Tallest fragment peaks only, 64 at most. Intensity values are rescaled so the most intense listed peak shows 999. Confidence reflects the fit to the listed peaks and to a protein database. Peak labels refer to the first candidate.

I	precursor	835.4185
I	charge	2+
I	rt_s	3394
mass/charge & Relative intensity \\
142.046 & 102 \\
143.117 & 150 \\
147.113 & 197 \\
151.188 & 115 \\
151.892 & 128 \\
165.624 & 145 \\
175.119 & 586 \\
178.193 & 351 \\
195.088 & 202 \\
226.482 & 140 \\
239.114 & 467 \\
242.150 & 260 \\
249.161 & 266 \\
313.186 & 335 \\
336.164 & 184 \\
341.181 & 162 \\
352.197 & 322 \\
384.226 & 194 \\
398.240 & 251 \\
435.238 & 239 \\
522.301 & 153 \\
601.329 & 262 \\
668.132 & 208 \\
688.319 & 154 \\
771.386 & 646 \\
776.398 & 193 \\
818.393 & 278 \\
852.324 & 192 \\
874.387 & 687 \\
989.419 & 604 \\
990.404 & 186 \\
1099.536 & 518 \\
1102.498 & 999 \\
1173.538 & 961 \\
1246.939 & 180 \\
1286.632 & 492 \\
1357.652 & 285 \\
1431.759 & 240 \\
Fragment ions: 143.117 -> a2; 175.119 -> y1; 195.088 -> int. GH; 242.150 -> b3; 313.186 -> b4; 384.226 -> b5; 688.319 -> y6; 874.387 -> y8; 989.419 -> y9; 1102.498 -> y10; 1173.538 -> y11; 1286.632 -> y12; 1357.652 -> y13
Peptide call: AVAAALALDGESTMGHR (0.99)
PTMs: none
Monoisotopic mass: 1668.8254 Da
Mass error: -1.7 ppm
Share of listed intensity explained: 49%
Protein match: Transmembrane protein 169 (TMEM169, Q96HH4)
Residues: 24-40
Order not shown by the fragments: A1-A3, G10-E11, S12-H16

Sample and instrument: The sample is from Homo sapiens. Experimental condition: material: retinal pigment epithelium, organelle-enriched fraction; clinical group: no AMD (Minnesota Grading System stage 1). Proteolysis: trypsin. Source instrument: Orbitrap Fusion Lumos.